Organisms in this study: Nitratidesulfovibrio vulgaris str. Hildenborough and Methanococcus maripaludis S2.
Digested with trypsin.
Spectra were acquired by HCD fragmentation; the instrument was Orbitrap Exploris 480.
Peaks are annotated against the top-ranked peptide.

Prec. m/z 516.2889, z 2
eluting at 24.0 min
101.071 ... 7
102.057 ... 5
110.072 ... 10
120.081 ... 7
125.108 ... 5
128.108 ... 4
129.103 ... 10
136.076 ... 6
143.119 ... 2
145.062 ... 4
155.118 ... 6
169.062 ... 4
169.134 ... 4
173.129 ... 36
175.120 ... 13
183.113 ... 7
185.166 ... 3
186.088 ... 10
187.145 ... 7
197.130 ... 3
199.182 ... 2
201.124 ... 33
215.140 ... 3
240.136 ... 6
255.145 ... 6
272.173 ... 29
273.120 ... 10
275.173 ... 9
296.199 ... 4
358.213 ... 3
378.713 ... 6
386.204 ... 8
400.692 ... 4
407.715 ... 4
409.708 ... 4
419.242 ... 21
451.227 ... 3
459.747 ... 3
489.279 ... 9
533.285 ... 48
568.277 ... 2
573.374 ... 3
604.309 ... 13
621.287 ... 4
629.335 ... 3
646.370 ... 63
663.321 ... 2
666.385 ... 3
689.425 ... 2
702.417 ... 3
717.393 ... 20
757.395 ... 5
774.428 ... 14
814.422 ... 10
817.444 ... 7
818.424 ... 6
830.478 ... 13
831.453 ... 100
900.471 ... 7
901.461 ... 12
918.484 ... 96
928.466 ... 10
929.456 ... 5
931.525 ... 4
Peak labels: 101.071 immonium Q, 120.081 immonium F, 145.062 int(SG), 173.129 a2, 175.120 y1, 183.113 b2-H2O, 186.088 int(GQ), 201.124 b2, 240.136 b3-H2O, 255.145 y2-NH3, 272.173 y2, 273.120 int(SGQ), 358.213 a4, 386.204 b4, 407.715 y7-NH3(2+), 419.242 y3, 451.227 y8-NH3(2+), 459.747 y8(2+), 533.285 y4, 646.370 y5, 757.395 y6-NH3, 774.428 y6, 814.422 y7-NH3, 831.453 y7, 900.471 y8-H2O, 901.461 y8-NH3, 918.484 y8
Best hit: LSGQLNFPR
Conf.: 0.99
Mods: none
Elemental formula: C46H74N14O13
Precursor error: +7.0 ppm
Bonds covered: 8 of 8
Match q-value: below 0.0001
Precursor neutral mass: 1030.563 Da
Residues the ladder does not order: none
Likely interfering peptide: VTILDVNTR/2 at m/z 515.80, with 489.279 y4, 604.309 y5, 717.393 y6, 830.478 y7, 931.525 y8